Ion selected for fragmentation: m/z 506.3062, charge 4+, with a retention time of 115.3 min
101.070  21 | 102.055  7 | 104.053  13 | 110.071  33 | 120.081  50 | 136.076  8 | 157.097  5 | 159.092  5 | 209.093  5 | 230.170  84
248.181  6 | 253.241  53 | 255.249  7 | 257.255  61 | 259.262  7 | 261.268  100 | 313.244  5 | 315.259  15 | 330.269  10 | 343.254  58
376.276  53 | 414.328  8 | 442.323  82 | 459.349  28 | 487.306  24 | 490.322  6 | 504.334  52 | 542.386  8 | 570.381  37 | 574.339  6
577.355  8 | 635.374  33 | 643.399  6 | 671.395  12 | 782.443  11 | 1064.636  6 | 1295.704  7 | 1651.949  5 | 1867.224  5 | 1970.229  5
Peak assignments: 376.276 = y(1) +K[+229.1629], 504.334 = y(2) +Q, 635.374 = y(3) +M, 782.443 = y(4) +F, 343.254 = b(1) +[+229.1629]-L, 442.323 = b(2) +V, 570.381 = b(3) +Q, 487.306 = y(2)-NH3, 315.259 = a(1), 414.328 = a(2), 542.386 = a(3), 574.339 = internal SK[+229.1629]E, 671.395 = internal PSK[+229.1629]E, 101.070 = immonium Q, 102.055 = immonium E, 104.053 = immonium M, 120.081 = immonium F, 230.170 = whole tag
Proposed sequence: [+229.1629]-LVQPSK[+229.1629]EFMQK[+229.1629]
Conf.: near certain
Calculated mass: 2021.1952 Da
Matched intensity: 60%
Bonds covered: 7 of 10
Protein match: Nucleoside diphosphate kinase (MGAL_10B040864, A0A8B6EKU7)
Position in protein: 41-51
Taxon: Mytilus galloprovincialis
Precursor neutral mass: 2021.196 Da

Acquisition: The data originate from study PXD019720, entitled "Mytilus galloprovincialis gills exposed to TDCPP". The sample material stems from Mytilus galloprovincialis. Experimental condition: run type: fraction series; material: gills; mixed conditions: control, solvent control (acetone) and TDCPP 10 µg/L at 7 and 28 days; extract: high pH reversed-phase peptide fraction; fraction: fraction 7. Enzyme used for proteolysis: trypsin. Acquired on LTQ Orbitrap Elite.